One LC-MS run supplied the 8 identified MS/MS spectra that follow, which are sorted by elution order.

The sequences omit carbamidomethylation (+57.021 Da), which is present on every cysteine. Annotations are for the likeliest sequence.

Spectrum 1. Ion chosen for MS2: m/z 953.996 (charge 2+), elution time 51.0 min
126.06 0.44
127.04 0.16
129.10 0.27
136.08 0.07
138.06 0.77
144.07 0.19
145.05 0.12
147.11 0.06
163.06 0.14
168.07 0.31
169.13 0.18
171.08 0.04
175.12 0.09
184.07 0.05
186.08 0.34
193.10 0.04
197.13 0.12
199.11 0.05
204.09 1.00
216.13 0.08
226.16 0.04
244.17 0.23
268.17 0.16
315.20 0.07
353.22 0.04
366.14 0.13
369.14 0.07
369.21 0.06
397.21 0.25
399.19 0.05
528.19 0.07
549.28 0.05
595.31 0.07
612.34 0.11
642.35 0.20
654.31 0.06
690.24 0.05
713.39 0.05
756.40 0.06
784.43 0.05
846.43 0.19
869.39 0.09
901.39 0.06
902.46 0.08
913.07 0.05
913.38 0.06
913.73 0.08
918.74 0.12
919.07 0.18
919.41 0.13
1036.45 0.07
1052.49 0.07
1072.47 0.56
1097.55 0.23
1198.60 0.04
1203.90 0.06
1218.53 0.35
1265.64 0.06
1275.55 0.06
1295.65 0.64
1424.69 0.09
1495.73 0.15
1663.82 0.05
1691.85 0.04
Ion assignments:
- 129.10: y1-H2O
- 147.11: y1
- 199.11: b2-NH3
- 216.13: b2
- 226.16: y2-H2O
- 244.17: y2
- 268.17: internal PVA
- 315.20: y3
- 397.21: internal PVAE
- 399.19: internal AEPT
- 549.28: y11^2
- 595.31: b6-NH3
- 612.34: b6
- 642.35: y6
- 713.39: y7
- 784.43: y8
- 846.43: y17^2
- 1097.55: y11
- 1198.60: y12
- 1265.64: b13
- 1295.65: y13
- 1424.69: y14
- 1495.73: y15
- 1663.82: b17
- 1691.85: y17
Best hit: SKPVAEPTPSEAAPTEAPK
Probability: 99%
Mods: none
Neutral mass: 1905.977 Da
Order taken from the database: S1-K2, P3-V4, P9-E11, P14-E16

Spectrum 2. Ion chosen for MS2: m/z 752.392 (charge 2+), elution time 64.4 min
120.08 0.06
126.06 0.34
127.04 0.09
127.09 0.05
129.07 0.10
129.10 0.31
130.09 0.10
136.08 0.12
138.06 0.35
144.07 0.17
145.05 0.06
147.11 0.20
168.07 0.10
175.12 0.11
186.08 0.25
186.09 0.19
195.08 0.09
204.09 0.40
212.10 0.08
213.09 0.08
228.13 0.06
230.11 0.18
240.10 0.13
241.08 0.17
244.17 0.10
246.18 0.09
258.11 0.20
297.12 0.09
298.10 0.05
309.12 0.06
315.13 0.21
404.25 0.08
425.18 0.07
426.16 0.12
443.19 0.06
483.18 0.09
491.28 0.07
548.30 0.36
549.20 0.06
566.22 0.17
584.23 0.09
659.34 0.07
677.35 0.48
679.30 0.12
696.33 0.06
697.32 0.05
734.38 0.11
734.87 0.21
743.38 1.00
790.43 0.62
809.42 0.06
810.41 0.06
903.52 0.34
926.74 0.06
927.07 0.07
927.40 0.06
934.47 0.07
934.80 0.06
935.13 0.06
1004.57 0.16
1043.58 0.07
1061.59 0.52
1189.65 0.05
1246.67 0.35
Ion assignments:
- 129.10: y1-H2O
- 130.09: y1-NH3
- 147.11: y1
- 186.09: internal GQ
- 230.11: a2
- 240.10: b2-H2O
- 241.08: b2-NH3
- 246.18: y2
- 258.11: b2
- 297.12: b3-H2O
- 298.10: b3-NH3
- 315.13: b3
- 404.25: y4
- 425.18: b4-H2O
- 426.16: b4-NH3
- 443.19: b4
- 483.18: b5-NH3
- 491.28: y5
- 548.30: y6
- 584.23: b6-NH3
- 659.34: y7-H2O
- 677.35: y7
- 696.33: b7-H2O
- 697.32: b7-NH3
- 743.38: p-H2O^2
- 790.43: y8
- 809.42: b8-H2O
- 810.41: b8-NH3
- 903.52: y9
- 1004.57: y10
- 1043.58: y11-H2O
- 1061.59: y11
- 1189.65: y12
- 1246.67: y13
Best hit: QEGQGTIIEGSGTVK
Probability: 99%
Mods: none
Neutral mass: 1502.769 Da
Order taken from the database: Q1-E2, G12-T13

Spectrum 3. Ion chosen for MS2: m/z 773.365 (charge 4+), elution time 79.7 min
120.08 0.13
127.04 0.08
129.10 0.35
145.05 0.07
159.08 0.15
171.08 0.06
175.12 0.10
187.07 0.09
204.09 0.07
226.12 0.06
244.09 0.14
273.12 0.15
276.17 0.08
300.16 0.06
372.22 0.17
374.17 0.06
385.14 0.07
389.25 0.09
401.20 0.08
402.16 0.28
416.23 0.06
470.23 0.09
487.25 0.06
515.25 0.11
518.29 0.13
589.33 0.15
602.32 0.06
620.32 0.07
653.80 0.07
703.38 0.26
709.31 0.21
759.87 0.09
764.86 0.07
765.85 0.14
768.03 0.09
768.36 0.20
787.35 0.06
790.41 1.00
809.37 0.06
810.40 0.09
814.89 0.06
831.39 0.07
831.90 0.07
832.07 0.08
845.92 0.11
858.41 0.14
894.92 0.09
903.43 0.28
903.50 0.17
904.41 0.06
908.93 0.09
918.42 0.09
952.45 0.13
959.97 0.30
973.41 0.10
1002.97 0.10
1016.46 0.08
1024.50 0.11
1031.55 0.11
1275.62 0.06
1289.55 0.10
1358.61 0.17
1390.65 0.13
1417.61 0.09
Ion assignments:
- 129.10: y1-H2O
- 159.08: a2
- 187.07: b2
- 300.16: b3
- 372.22: y3
- 401.20: b4
- 602.32: y5
- 787.35: b7
- 814.89: y15^2
- 831.39: y7
- 858.41: y16^2
- 908.93: y17^2
- 918.42: y8
- 952.45: y18^2
- 973.41: b9
- 1002.97: y19^2
- 1358.61: y12
Best hit: ADITEQEGEITSTSAAKPEDVSNDTEPQK
Probability: 99%
Mods: none
Protein's organism: Bombyx mori
Neutral mass: 3089.431 Da
Order taken from the database: A1-D2, E5-E7, G8-E9, A15-K17, P18-V21, N23-D24, T25-E26, P27-K29
Likely co-fragmented peptide: TGNEIDATKDDEQISNAEITR, 3+, precursor 774.04. Ions: y1 175.12, b3 273.12, y2 276.17, y3 389.25, b4 402.16, b5 515.25, y4 518.29, y5 589.33, y6 703.38, y7 790.41, y9 1031.55, y11 1275.62, b12 1289.55, y12 1390.65, b13 1417.61

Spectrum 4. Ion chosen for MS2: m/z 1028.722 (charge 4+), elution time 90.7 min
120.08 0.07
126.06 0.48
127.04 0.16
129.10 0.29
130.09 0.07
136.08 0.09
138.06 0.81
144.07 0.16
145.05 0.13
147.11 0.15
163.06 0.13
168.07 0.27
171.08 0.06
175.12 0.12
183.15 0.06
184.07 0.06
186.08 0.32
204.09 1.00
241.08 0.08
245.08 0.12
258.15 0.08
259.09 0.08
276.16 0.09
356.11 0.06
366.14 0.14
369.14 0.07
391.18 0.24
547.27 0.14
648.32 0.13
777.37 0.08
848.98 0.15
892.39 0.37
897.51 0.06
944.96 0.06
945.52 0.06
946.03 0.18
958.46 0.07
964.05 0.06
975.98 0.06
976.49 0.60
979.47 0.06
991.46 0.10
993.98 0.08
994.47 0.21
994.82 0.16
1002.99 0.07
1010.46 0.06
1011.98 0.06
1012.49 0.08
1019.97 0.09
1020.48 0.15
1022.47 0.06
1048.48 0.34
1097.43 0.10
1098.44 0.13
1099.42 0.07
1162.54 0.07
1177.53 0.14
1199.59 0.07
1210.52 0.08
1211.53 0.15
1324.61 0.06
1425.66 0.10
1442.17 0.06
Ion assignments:
- 120.08: imm. F
- 129.10: y1-H2O
- 130.09: y1-NH3
- 147.11: y1
- 258.15: y2-H2O
- 276.16: y2
- 391.18: y3
- 547.27: y5
- 648.32: y6
- 777.37: y7
- 892.39: y8
- 991.46: y9
- 1002.99: b21-H2O^2
- 1011.98: b21^2
- 1048.48: y10
- 1177.53: y11
Best hit: FKAPETTATGNDASTTGTTVAPIAEEEDEEGVDETGVDEK
Probability: 90%
Mods: none
Protein's organism: Bombyx mori
Neutral mass: 4110.859 Da
Order taken from the database: F1-A21, P22-E29, G36-V37

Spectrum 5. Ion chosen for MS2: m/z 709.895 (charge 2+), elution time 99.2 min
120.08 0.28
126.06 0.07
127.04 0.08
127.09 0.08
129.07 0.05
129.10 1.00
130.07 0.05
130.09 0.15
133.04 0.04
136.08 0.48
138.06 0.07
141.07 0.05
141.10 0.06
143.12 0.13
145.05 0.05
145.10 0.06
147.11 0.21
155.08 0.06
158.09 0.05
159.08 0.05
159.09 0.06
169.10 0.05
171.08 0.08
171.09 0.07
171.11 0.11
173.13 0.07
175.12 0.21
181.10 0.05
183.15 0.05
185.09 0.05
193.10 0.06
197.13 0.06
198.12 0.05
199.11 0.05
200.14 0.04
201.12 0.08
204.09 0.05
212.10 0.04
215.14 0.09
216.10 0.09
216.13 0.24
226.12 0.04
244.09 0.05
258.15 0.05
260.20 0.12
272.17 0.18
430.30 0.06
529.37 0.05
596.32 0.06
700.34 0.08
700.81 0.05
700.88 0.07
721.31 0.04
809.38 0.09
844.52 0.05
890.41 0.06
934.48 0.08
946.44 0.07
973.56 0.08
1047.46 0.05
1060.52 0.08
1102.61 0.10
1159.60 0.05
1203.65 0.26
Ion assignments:
- 129.10: y1-H2O
- 130.09: y1-NH3
- 147.11: y1
- 198.12: b2-H2O
- 199.11: b2-NH3
- 216.13: b2
- 260.20: y2
- 430.30: y4
- 529.37: y5
- 700.88: p-H2O^2
- 844.52: y8
- 890.41: b8
- 973.56: y9
- 1060.52: b10
- 1102.61: y10
- 1159.60: b11
- 1203.65: y11
Best hit: SKTEEDTVVAVLK
Probability: 99%
Mods: none
Neutral mass: 1417.775 Da
Order taken from the database: S1-K2, D6-V8

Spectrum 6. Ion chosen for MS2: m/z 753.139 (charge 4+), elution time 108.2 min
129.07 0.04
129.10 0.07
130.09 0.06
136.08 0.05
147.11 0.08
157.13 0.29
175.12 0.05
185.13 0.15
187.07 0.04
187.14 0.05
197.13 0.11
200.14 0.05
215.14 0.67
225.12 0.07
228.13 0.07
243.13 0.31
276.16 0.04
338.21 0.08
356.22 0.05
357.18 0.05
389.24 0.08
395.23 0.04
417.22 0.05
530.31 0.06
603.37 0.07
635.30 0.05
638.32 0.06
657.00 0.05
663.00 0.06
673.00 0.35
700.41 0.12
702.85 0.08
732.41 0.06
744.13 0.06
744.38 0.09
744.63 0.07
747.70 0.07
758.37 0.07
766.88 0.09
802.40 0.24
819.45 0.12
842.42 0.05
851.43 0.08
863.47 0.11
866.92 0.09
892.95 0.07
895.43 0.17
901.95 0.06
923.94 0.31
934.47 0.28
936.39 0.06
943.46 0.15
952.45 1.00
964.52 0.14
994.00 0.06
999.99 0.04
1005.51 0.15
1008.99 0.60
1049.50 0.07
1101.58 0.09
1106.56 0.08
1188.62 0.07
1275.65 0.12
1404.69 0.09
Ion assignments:
- 129.10: y1-H2O
- 130.09: y1-NH3
- 147.11: y1
- 157.13: a2
- 185.13: b2
- 276.16: y2
- 357.18: internal INE
- 389.24: y3
- 603.37: y5
- 732.41: y6
- 819.45: y7
- 842.42: b15-H2O^2
- 851.43: b15^2
- 892.95: b16-H2O^2
- 901.95: b16^2
- 934.47: y8
- 994.00: b18-H2O^2
- 1005.51: y9
- 1106.56: y10
- 1404.69: y25-NH3^2
Best hit: AIITINEHLHQTNSETTTADSETILEK
Probability: 90%
Mods: none
Protein's organism: Bombyx mori
Neutral mass: 3008.527 Da
Order taken from the database: A1-I2, I3-E15, T23-I24
Likely co-fragmented peptide: EILGGGEAQESSHTYGLLNQR, 3+, precursor 753.71. Ions: y1 175.12, b2 243.13, b3 356.22, y3 417.22, y4 530.31, y6 700.41, y7 863.47, y8 964.52, y9 1101.58, y10 1188.62, y11 1275.65

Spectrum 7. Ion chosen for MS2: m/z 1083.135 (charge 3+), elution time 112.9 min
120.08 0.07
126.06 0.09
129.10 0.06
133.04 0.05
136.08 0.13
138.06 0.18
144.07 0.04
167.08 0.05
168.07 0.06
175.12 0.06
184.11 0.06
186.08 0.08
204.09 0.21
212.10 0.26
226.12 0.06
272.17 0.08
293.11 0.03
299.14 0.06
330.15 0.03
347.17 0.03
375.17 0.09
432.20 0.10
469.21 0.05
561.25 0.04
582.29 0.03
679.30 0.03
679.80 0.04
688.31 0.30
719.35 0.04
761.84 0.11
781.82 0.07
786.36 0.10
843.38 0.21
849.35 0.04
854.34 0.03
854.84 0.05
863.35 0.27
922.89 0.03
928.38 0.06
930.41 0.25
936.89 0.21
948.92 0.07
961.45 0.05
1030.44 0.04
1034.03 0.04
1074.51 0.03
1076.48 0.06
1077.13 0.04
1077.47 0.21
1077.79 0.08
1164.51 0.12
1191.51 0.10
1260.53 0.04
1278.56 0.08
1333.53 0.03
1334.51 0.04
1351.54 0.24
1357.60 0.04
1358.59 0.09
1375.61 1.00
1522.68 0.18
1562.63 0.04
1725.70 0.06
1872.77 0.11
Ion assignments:
- 120.08: imm. F
- 133.04: imm. C(cam)
- 136.08: imm. Y
- 175.12: y1
- 184.11: internal PN-CO
- 212.10: internal PN
- 226.12: internal PQ
- 272.17: y2
- 299.14: internal PNS
- 375.17: internal PNY
- 432.20: y3
- 469.21: b5
- 561.25: y4
- 582.29: b6
- 679.30: y12-H2O^2
- 679.80: y12-NH3^2
- 688.31: y12^2
- 719.35: b7
- 761.84: y13^2
- 781.82: b14^2
- 786.36: y6
- 843.38: y7
- 854.34: b15-H2O^2
- 854.84: b15-NH3^2
- 863.35: b15^2
- 928.38: b16-NH3^2
- 930.41: y8
- 936.89: b16^2
- 948.92: y16^2
- 961.45: b9
- 1076.48: b10
- 1077.13: p-H2O^3
- 1077.47: y9
- 1164.51: y10
- 1191.51: b11
- 1278.56: y11
- 1334.51: b12-NH3
- 1351.54: b12
- 1357.60: y12-H2O
- 1358.59: y12-NH3
- 1375.61: y12
- 1522.68: y13
- 1562.63: b14
- 1725.70: b15
- 1872.77: b16
Best hit: DGPQAIHNQDDCPNYFPNSFSGPQECPR
Probability: 99%
Mods: only the fixed ones
Neutral mass: 3246.383 Da
Order taken from the database: D1-A5, N8-Q9, P13-N14, P23-Q24

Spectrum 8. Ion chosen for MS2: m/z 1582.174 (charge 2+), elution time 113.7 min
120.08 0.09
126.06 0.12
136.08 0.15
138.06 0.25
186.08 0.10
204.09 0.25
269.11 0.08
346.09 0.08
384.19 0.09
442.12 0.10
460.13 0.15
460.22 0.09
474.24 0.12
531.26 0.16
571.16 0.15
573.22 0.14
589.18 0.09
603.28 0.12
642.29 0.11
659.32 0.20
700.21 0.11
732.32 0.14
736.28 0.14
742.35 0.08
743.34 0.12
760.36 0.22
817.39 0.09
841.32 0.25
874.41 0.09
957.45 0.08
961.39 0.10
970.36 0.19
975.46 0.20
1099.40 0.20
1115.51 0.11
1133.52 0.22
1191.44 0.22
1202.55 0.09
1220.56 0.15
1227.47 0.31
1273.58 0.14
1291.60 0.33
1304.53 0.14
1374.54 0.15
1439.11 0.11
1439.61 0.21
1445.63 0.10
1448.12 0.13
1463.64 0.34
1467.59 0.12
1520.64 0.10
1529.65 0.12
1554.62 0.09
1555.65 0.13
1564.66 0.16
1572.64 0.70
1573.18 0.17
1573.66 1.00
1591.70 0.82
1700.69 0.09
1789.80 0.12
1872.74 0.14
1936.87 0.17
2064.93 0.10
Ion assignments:
- 120.08: imm. F
- 136.08: imm. Y
- 269.11: y2
- 346.09: internal DDD
- 384.19: internal PTNA
- 460.22: b4
- 474.24: internal QPTF
- 531.26: b5
- 603.28: internal PTFQE
- 642.29: b7-NH3
- 659.32: b7
- 732.32: internal PTFQEE
- 742.35: b8-H2O
- 743.34: b8-NH3
- 760.36: b8
- 817.39: b9
- 841.32: y8
- 874.41: b10
- 957.45: b11-H2O
- 970.36: y9
- 975.46: b11
- 1099.40: y10
- 1115.51: b13-H2O
- 1133.52: b13
- 1202.55: b14-H2O
- 1220.56: b14
- 1227.47: y11
- 1273.58: b15-H2O
- 1291.60: b15
- 1374.54: y12
- 1445.63: b17-H2O
- 1463.64: b17
- 1554.62: y14-H2O
- 1572.64: y14
- 1573.66: p-NH3^2
- 1591.70: b18
- 1700.69: y15
- 1789.80: b20
- 1872.74: y17
- 1936.87: b21
- 2064.93: b22
Best hit: FPTNAGATGGTGTSAGDQPTFQEEGGDDDLYS
Probability: 99%
Mods: none
Protein's organism: Bombyx mori
Neutral mass: 3162.333 Da
Order taken from the database: F1-N4, G6-A7, G12-T13, G16-D17, P19-T20, G25-L30, Y31-S32

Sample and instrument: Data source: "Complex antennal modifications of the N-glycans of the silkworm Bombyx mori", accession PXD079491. Derived from Bombyx mori. Experimental condition: extract: HILIC glycopeptide enrichment, trypsin in-solution digest. Protease for the digest: trypsin. MS/MS on Q Exactive HF, fragmentation by HCD.